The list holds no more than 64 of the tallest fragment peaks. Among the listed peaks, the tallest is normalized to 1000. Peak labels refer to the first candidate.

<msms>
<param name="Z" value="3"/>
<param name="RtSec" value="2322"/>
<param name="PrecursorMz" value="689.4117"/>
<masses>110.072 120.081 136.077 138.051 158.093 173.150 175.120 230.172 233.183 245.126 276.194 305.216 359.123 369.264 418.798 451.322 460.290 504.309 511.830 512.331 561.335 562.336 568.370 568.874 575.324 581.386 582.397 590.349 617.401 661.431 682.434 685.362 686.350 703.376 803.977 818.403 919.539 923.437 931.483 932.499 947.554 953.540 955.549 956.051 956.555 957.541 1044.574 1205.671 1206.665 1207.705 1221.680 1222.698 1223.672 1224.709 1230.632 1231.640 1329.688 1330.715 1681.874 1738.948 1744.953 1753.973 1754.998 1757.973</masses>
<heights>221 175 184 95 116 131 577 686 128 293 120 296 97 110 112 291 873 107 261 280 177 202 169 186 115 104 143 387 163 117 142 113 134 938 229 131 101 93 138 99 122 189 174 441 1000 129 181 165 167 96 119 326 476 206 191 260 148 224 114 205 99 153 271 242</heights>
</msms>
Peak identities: y1 (175.120); y4 (460.290); y6 (703.376); y7 (818.403); y8 (931.483); y9 (1044.574); y11 (1230.632); b1++ (369.264); b2++ (418.798); b4++ (511.830); b5++ (568.370); b7++ (682.434); b9++ (803.977); y1-NH3 (158.093); y2-NH3 (245.126); y6-H2O (685.362); y6-NH3 (686.350); DQD internal (359.123); tag ion (305.216); b4++ isotope (512.331); b5++ isotope (568.874); y11 isotope (1231.640)
Best hit: (+304.21)-K(+304.21)VGELLDQDVVSR [0.99]
Molecular formula: C78[13C]14H158N20[15N]4O28
Theoretical neutral mass: 2065.2028 Da
Precursor error: +5.0 ppm
Explained intensity: 40%
Residues whose order the peaks leave open: G3-E4, Q8-D9, V10-S12

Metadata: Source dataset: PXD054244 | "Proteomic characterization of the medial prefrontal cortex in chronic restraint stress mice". The sample analysed here came from Mus musculus. Conditions of this sample: material: medial prefrontal cortex. Digestion of the proteins employed trypsin. What were the spectra measured on? Orbitrap Fusion Lumos.